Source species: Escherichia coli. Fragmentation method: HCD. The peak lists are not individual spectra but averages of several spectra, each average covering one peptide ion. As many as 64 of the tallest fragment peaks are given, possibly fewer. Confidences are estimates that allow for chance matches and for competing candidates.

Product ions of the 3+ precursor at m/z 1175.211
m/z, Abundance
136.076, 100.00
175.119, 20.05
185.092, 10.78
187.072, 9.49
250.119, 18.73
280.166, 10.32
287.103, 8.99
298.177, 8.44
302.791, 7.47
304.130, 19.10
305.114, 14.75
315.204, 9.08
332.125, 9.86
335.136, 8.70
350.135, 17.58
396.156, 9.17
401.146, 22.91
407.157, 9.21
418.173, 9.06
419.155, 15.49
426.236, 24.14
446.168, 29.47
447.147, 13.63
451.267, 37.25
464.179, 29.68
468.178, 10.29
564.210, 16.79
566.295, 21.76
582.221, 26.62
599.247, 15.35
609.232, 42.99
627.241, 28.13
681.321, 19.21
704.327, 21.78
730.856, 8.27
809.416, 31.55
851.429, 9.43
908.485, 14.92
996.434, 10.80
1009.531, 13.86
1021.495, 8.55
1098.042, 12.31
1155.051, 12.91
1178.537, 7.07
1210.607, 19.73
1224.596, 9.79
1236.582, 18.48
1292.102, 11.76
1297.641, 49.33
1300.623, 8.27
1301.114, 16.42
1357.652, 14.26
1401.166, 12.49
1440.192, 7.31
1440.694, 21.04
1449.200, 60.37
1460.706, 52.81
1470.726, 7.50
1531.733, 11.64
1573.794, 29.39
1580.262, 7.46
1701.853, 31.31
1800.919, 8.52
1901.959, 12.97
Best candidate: EGYNYPSLQYDYETVQLYSSNTVKDDYLR, near certain
Monoisotopic mass: 3522.6103 Da | Order taken from the database: E1-G2, P6-L8, D11-E13, S20-N21, Y27-L28
Peak identities: Imm-Y at 136.076, y24²⁺ at 1449.200, y12 at 1460.706, y11 at 1297.641, b5-H2O at 609.232, y3 at 451.267, y6 at 809.416, y14 at 1701.853, b4 at 464.179, b4-H2O at 446.168, y13 at 1573.794, b5 at 627.241, int PSLQ at 426.236, int PSLQYD at 704.327, y4 at 566.295, y24-NH3²⁺ at 1440.694, y1 at 175.119, y10 at 1210.607, y5 at 681.321, y20²⁺ at 1236.582, b3 at 350.135, y21²⁺ 13C at 1301.114, a5 at 599.247, y7 at 908.485, y8 at 1009.531, b4-NH3 at 447.147, y16 at 1901.959, y19²⁺ at 1155.051, y21-NH3²⁺ at 1292.102, int PS at 185.092, int PSL-H2O at 280.166, b3-H2O at 332.125, b2 at 187.072, y14²⁺ at 851.429, int QYD at 407.157, int GYN at 335.136, y15 at 1800.919, int PSL at 298.177, y12²⁺ at 730.856, y21²⁺ at 1300.623, y24-H2O²⁺ at 1440.192